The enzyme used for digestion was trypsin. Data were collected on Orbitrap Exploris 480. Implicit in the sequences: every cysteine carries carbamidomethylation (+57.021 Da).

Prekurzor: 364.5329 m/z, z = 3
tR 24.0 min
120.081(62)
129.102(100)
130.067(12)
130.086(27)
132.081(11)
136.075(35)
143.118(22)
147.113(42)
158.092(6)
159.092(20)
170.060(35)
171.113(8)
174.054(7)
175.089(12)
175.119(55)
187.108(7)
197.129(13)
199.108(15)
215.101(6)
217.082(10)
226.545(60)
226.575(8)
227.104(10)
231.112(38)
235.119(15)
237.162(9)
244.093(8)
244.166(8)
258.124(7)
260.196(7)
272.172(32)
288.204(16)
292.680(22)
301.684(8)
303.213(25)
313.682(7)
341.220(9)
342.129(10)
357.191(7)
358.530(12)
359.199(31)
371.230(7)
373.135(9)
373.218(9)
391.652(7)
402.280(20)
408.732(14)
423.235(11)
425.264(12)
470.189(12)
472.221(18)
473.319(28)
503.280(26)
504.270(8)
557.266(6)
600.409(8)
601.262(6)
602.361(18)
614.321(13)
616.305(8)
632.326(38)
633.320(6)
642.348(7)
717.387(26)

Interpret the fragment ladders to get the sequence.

Precursor m/z 364.5329 at 3+ works out to 1090.577 Da neutral mass.

y ions in order from the C-terminus, measured from water plus a proton (19.018):
y1 175.119: +156.101 = R
y2 303.213: +128.094 = K
y3 402.280: +99.067 = V
y4 473.319: +71.039 = A
y5 602.361: +129.042 = E
y6 717.387: +115.026 = D
MH+ - last y ion: 374.20 = an unresolved gap

What the steps support is <374.20>DEAVKR; they leave the rest open.

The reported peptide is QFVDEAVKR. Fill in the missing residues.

QFV weighs 374.195, for the gap of 374.20.
Total: 1090.577 Da calculated, 1090.577 Da from the precursor.

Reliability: 99%
Fragment ions: 120.081 (imm(F)); 158.092 (y1-NH3); 175.119 (y1); 237.162 (y4++); 258.124 (b2-H2O); 292.680 (y5-H2O++); 301.684 (y5++); 303.213 (y2); 357.191 (b3-H2O); 358.530 (p-H2O+++); 359.199 (y6++); 402.280 (y3); 408.732 (y7++); 472.221 (b4-H2O); 473.319 (y4); 601.262 (b5-H2O); 602.361 (y5); 717.387 (y6)